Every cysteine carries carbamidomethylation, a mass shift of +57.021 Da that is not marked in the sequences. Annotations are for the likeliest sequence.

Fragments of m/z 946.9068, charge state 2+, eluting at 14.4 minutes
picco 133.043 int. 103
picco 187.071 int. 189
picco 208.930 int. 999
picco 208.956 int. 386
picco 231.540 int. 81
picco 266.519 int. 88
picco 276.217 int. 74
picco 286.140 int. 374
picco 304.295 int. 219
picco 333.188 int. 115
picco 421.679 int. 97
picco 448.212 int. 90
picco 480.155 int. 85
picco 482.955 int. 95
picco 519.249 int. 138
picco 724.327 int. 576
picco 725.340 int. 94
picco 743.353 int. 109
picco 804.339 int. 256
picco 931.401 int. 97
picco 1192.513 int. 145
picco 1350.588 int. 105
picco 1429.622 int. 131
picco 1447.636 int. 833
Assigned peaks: y3 +ASR 333.188, y4 +D 448.212, y5 +A 519.249, y7 +SH 743.353, y12 1192.513, y14 +GT 1350.588, y15 +P 1447.636, y15 2+ 724.327, y16 2+ +C 804.339, b2 +DA 187.071, b3 +V 286.140, y7-H2O 725.340, y15-H2O 1429.622, imm(C(cam)) 133.043
Suggested sequence: DAVCPGTSSSSTSHADASR (prob. 0.99)
Calculated mass: 1891.7966 Da
Precursor error: +1.3 ppm
Intensity explained: 59%
Bond coverage: 9 of 18
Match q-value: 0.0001
From protein: Transportin-3 (TGGT1_264830, S7UFS6)
Species: Toxoplasma gondii
Precursor neutral mass: 1891.799 Da
Order taken from the database: D1-A2, G6-T7, S8-T12, S13-H14, A17-R19

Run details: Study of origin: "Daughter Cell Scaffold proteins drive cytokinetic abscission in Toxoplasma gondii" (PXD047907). Taxon: Toxoplasma gondii GT1. Sample conditions: material: tachyzoites. Digest: trypsin. The experiment used Q Exactive as its mass spectrometer.